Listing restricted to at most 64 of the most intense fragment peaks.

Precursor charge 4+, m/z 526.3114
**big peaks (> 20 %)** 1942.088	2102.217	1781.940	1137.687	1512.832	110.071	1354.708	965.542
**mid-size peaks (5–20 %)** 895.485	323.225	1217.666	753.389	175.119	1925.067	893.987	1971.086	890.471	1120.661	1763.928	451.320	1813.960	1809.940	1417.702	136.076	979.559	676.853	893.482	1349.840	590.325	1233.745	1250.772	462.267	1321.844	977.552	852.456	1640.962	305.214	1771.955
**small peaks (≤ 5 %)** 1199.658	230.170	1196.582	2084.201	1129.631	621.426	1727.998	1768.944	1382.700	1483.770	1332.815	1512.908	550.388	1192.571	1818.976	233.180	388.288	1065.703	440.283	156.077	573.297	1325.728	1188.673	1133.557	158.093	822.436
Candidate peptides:
- (+304.21)-K(+304.21)REDLVYQSTVR [99%]
Mods: a TMTpro tag on the N-terminus and a TMTpro tag on K1
Chemical formula: C80[13C]14H158N22[15N]4O27
Calculated mass: 2101.2141 Da
Intensity explained: 35%
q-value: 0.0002
From protein: Immunoglobulin superfamily member 21 (Igsf21, M0RAS4)
Measured neutral mass: 2101.216 Da
Fragment assignments: 175.119 = y1, 462.267 = y4, 590.325 = y5, 753.389 = y6, 852.456 = y7, 965.542 = y8, 1137.687 = b4, 1250.772 = b5, 1349.840 = b6, 1512.908 = b7, 1640.962 = b8, 1727.998 = b9, 158.093 = y1-NH3, 573.297 = y5-NH3, 1120.661 = b4-NH3, 1233.745 = b5-NH3, 1332.815 = b6-NH3, 1321.844 = a6, 2102.217 = precursor, 136.076 = Y immonium, 305.214 = whole tag

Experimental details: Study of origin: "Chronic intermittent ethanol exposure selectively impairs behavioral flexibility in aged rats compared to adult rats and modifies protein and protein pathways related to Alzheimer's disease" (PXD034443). Organism(s): Rattus norvegicus. Sample details: material: hippocampus; time: aged (70 weeks old at start); tmt mix: ethanol gavage and water gavage rats; fraction: 7. Protease for the digest: trypsin. MS/MS acquired on Q Exactive HF.